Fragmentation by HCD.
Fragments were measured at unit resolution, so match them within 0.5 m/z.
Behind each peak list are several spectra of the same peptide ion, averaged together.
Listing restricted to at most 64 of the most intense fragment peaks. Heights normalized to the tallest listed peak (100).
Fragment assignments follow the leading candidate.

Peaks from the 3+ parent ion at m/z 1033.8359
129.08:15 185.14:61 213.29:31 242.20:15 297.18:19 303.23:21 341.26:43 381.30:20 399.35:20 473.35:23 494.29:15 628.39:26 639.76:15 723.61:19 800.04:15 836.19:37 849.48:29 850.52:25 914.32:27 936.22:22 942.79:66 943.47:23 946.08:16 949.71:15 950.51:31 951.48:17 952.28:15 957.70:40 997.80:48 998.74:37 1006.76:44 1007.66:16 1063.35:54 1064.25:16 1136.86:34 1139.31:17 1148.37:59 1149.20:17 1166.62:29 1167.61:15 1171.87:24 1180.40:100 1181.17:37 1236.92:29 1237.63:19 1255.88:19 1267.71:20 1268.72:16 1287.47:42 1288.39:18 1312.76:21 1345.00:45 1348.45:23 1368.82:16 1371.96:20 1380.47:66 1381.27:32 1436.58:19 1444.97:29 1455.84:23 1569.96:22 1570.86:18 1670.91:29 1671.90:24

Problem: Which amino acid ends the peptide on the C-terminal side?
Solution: That is lysine (K).

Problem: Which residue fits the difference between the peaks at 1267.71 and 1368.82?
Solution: The match is threonine (T): gap 101.11, residue mass 101.05.

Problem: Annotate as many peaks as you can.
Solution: 129.08 -> y1-H2O | 185.14 -> a2 | 213.29 -> b2 | 303.23 -> y2 | 341.26 -> b3 | 473.35 -> y4 | 628.39 -> b6 | 836.19 -> y16++ | 849.48 -> y7 | 914.32 -> y18++ | 942.79 -> y19++ | 950.51 -> y8 | 951.48 -> y8 isotope | 1006.76 -> y20++ | 1063.35 -> y21++ | 1136.86 -> y22++ | 1166.62 -> y10 | 1167.61 -> y10 isotope | 1180.40 -> y23++ | 1236.92 -> y24++ | 1267.71 -> y11 | 1268.72 -> y11 isotope | 1287.47 -> y25++ | 1312.76 -> b13-H2O | 1345.00 -> y26++ | 1368.82 -> y12 | 1380.47 -> y27++ | 1455.84 -> y13 | 1670.91 -> y16 | 1671.90 -> y16 isotope

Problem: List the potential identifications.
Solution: VIQADTLSM(+15.99)IQGGVTGGSTTSETSC(+57.02)EAVRK
P(correct): 99%

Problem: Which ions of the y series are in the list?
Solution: y2, y4, y7, y8, y10, y11, y12, y13, y16, y18, y19, y20, y21, y22, y23, y24, y25, y26 and y27.

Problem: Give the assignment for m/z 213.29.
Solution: It is b2 at m/z 213.29: the first 2 residues (VI), charge 1+.